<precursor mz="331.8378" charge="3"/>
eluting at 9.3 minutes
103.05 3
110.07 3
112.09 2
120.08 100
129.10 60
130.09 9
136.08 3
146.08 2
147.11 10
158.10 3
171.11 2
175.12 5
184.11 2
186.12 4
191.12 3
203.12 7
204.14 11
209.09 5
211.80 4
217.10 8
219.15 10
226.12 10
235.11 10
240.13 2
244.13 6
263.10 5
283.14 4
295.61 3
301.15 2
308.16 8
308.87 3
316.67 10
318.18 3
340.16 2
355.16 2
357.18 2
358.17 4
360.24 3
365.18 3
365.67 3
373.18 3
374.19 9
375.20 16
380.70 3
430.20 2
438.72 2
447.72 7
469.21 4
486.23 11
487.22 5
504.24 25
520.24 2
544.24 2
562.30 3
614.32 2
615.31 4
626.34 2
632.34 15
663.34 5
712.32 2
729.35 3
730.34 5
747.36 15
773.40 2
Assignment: VFDKEGNGK [99%]
Modified residues: none
Theoretical neutral mass: 992.4927 Da
Precursor mass error: -1.1 ppm
Explained intensity: 78%
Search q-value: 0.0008
Neutral mass: 992.492 Da
Fragment annotation:
Imm-F 120.08
y1-H2O 129.10
y1-NH3 130.09
y1 147.11
y2-H2O 186.12
y2 204.14
a2 219.15
internal FD-CO 235.11
internal DK 244.13
internal FD 263.10
y3-NH3 301.15
y6-NH3^2 308.16
y6^2 316.67
y3 318.18
internal DKE-H2O 355.16
y4-NH3 358.17
y7-H2O^2 365.18
y7-NH3^2 365.67
internal DKE 373.18
y7^2 374.19
y4 375.20
y8-H2O^2 438.72
y8^2 447.72
y5-H2O 486.23
y5 504.24
internal FDKE 520.24
y6-H2O 614.32
y6-NH3 615.31
y6 632.34
y7-H2O 729.35
y7-NH3 730.34
y7 747.36

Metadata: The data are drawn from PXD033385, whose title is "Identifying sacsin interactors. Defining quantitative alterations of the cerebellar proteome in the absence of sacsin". The study's record names Homo sapiens and Mus musculus. Conditions of this sample: strain: SH-SY5Y; material: SH-SY5Y cells differentiated into neurons; genotype: wild type; treatment: anti-sacsin immunoprecipitation; extract: sacsin immunoprecipitation eluate; method: Q Exactive HF. The protein sample was treated with trypsin for digestion. The technique used to fragment the peptides was HCD.